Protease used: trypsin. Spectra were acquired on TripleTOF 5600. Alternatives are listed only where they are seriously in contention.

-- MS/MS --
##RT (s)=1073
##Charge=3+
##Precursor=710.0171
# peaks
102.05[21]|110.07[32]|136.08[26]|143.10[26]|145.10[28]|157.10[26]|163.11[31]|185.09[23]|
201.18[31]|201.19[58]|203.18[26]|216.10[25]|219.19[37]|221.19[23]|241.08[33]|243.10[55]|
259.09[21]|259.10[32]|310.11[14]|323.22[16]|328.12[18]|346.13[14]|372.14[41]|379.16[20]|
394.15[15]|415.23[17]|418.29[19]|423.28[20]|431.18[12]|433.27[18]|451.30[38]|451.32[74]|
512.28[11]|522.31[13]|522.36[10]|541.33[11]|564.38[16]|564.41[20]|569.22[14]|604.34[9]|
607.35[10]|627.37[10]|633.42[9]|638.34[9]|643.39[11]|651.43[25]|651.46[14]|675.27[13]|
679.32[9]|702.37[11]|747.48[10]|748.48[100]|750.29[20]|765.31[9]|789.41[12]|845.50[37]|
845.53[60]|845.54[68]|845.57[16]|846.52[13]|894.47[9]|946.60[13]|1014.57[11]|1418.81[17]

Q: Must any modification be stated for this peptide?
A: Yes, as follows: acetylation on the N-terminus and an iTRAQ 8-plex tag on K16.

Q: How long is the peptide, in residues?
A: It has 16 residues.

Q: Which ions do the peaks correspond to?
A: 451.32 y1+ +K(+304.21), 564.41 y2+ +L, 651.43 y3+ +S, 748.48 y4+ +P, 845.54 y5+ +P, 946.60 y6+ +T, 243.10 b2+ +(+42.01)-AE, 372.14 b3+ +E, 750.29 b6+ +SQY, 633.42 y3-H2O+, 569.22 b5-H2O+, 379.16 int SQY, 102.05 immonium E, 136.08 immonium Y

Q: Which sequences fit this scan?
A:
#1 (+42.01)-AEESQYETTTTPPSLK(+304.21) 99%

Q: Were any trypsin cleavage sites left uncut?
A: The peptide contains none.

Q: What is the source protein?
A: Major facilitator superfamily (MFS) profile domain-containing protein (Ahy_A06g030758, A0A445CXA7), residues 2 to 17 (shared; other genes: 1).